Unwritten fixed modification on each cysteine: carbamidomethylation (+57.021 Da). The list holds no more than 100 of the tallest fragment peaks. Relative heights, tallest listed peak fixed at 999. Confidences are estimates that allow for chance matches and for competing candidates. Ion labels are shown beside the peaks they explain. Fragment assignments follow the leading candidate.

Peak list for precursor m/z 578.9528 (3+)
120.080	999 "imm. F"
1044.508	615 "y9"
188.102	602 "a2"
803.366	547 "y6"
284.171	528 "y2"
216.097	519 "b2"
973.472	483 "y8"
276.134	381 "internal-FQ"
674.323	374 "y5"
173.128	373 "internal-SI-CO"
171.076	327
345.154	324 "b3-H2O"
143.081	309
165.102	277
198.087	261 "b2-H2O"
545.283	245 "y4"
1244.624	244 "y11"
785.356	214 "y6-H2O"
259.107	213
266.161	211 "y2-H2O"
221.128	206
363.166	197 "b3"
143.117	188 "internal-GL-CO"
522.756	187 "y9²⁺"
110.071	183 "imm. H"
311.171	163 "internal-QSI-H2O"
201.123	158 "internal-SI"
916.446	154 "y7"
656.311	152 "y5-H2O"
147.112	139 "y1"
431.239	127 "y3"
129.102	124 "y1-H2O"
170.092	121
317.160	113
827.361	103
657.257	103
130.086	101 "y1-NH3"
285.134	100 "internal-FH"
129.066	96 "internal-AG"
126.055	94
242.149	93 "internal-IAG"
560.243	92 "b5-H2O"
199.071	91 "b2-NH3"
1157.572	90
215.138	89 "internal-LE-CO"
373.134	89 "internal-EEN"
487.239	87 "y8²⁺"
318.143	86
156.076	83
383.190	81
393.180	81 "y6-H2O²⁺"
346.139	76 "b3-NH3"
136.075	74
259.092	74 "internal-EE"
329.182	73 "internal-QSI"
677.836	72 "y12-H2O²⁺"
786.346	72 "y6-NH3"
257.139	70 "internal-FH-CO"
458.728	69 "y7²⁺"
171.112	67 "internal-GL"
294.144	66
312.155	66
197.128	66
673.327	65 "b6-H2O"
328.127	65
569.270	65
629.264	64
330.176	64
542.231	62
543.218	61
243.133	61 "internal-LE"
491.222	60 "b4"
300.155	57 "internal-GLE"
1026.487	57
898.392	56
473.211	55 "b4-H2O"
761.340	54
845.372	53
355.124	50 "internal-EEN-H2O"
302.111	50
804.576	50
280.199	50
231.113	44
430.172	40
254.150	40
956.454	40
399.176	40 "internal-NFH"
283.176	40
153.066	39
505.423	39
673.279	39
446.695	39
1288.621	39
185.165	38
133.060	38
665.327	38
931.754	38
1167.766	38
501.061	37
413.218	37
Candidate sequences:
- NTFQSIAGLEENFHK, probability 99%
Mods: none | Calculated mass: 1733.8373 Da | Precursor error: -0.4 ppm | Explained intensity: 73% | Organism: Homo sapiens | Precursor neutral mass: 1733.837 Da

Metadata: Species of origin: Homo sapiens. Sample conditions: clinical group: histologically normal; time: adult; material: B cells; extract: basic reversed-phase peptide fractionation; method: basic reversed-phase fractionation, LTQ Orbitrap Elite; fraction: 12. How were the ions fragmented? By HCD.